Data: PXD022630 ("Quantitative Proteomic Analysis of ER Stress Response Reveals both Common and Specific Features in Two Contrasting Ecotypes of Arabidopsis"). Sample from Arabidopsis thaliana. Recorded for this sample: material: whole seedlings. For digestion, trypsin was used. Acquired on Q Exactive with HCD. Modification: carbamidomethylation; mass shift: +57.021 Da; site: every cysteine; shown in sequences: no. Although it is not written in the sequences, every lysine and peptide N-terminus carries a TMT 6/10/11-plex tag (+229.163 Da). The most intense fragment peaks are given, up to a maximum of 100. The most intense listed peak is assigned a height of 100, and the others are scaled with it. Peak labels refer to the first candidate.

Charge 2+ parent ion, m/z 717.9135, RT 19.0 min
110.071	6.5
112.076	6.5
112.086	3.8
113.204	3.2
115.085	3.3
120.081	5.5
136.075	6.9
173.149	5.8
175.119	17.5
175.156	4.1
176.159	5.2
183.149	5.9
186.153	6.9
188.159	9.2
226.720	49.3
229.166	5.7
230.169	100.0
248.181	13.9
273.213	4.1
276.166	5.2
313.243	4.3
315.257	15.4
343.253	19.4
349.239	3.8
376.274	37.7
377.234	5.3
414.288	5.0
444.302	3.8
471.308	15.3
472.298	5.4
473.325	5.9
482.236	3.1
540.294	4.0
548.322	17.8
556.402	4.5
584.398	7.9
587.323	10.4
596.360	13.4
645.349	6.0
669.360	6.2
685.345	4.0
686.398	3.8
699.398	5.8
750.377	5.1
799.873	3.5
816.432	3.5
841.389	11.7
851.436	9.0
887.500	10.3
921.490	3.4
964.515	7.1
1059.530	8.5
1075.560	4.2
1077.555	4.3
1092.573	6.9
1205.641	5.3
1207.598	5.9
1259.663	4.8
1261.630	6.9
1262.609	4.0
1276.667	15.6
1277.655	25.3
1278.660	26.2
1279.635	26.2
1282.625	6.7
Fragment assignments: 230.17: tag ion; 376.27: y1; 343.25: b1; 548.32: y3; 315.26: a1; 471.31: b2; 887.50: b6; 851.44: y6; 1059.53: b8; 584.40: b3; 964.52: y7; 1092.57: y8; 645.35: y4-H2O; 750.38: y5; 556.40: a3; 1075.56: y8-NH3
Suggested sequence: LQLTSDGDK
How sure: 99%
Mods: only the fixed ones | Molecular formula: C56[13C]8H109N13[15N]2O21 | Calculated mass: 1433.8132 Da | Error: -0.5 ppm | Intensity explained: 40% | Residues the ladder does not order: S5-D6, G7-D8